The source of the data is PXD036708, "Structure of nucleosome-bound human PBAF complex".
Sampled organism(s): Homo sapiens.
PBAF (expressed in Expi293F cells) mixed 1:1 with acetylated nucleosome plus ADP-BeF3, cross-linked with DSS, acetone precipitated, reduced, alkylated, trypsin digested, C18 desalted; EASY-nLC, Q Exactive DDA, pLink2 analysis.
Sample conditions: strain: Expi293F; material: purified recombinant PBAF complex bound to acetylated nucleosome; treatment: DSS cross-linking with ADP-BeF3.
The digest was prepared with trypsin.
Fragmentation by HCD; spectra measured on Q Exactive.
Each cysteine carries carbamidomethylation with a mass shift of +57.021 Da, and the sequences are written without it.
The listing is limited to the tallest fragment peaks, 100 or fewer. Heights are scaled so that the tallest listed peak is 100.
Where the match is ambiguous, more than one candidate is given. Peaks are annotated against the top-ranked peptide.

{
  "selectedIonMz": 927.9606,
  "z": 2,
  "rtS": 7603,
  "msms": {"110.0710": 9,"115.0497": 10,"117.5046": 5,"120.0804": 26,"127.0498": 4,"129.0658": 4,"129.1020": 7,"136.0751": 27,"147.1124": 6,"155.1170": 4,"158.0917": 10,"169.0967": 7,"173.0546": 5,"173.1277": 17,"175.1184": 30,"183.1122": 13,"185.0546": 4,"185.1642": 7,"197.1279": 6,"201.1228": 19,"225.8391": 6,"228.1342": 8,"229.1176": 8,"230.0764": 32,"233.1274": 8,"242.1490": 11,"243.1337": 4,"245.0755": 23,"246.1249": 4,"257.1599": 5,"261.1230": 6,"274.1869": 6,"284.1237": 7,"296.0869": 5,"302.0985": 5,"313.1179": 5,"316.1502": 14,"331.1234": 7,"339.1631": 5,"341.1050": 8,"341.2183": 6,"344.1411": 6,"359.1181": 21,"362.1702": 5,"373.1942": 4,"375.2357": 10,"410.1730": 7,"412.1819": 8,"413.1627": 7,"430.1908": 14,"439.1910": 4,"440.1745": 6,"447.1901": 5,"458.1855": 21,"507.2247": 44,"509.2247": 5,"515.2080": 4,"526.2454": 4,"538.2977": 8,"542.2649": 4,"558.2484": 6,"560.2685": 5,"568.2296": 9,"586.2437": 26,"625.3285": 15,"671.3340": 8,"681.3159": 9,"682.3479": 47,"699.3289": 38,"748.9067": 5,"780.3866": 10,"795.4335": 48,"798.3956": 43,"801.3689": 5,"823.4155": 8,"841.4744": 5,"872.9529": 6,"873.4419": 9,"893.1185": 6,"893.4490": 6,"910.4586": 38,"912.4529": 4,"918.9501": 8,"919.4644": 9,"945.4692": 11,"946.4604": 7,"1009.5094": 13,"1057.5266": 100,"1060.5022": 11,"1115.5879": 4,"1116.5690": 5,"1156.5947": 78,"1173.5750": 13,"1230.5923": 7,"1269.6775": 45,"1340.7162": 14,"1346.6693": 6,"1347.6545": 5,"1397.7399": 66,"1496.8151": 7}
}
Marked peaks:
mz,ion
175.12,y1
274.19,y2
375.24,y3
538.30,y4
625.33,y5
682.35,y6
795.43,y7
910.46,y8
1057.53,y9
1156.59,y10
1269.68,y11
1340.72,y12
1397.74,y13
1496.82,y14
748.91,y14++
115.05,b2
230.08,b3
359.12,b4
458.19,b5
515.21,b6
586.24,b7
699.33,b8
798.40,b9
945.47,b10
1173.58,b12
1230.59,b13
158.09,y1-NH3
257.16,y2-NH3
341.11,b4-H2O
440.17,b5-H2O
568.23,b7-H2O
681.32,b8-H2O
780.39,b9-H2O
331.12,a4
430.19,a5
558.25,a7
671.33,a8
918.95,prec-H2O++
129.07,internal GA
173.05,internal GD
173.13,internal TV-CO
183.11,internal TV-H2O
201.12,internal TV
228.13,internal VGA
229.12,internal EV
242.15,internal GAL
245.08,internal DE
302.10,internal GDE
341.22,internal VGAL
344.14,internal DEV
362.17,internal VFD
120.08,immonium F
136.08,immonium Y
Assignment: GGDEVGALVFDIGSYTVR - 99%
Modifications: none | Calculated mass: 1853.9159 Da | Bond coverage: 16 of 17 | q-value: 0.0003 | Protein match: Actin-like protein 6A (ACTL6A, O96019) | Residues: 7-24 | Species: Homo sapiens